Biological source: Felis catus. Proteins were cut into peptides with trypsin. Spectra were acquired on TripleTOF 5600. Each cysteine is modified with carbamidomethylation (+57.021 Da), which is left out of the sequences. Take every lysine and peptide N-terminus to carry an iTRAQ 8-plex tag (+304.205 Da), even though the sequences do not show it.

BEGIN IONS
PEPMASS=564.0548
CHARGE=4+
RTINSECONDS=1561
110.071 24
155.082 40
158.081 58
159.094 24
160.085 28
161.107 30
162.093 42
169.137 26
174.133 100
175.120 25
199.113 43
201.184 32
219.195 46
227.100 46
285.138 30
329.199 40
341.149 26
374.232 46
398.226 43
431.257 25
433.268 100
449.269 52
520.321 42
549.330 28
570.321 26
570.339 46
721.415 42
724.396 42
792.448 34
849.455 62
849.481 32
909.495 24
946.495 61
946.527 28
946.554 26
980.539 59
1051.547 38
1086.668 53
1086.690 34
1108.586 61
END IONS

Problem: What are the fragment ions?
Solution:
175.120 y1 +R
792.448 y7
849.455 y8 +G
946.495 y9 +P
433.268 b1 +Q
570.339 b2 +H
724.396 b4 +PG
398.226 b5^2 +A
980.539 b8 +AGG
1051.547 b9 +A
1108.586 b10 +G
110.071 imm. H

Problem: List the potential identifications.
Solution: QHPGAAGGAGAQPGASFLQAR, probability 90%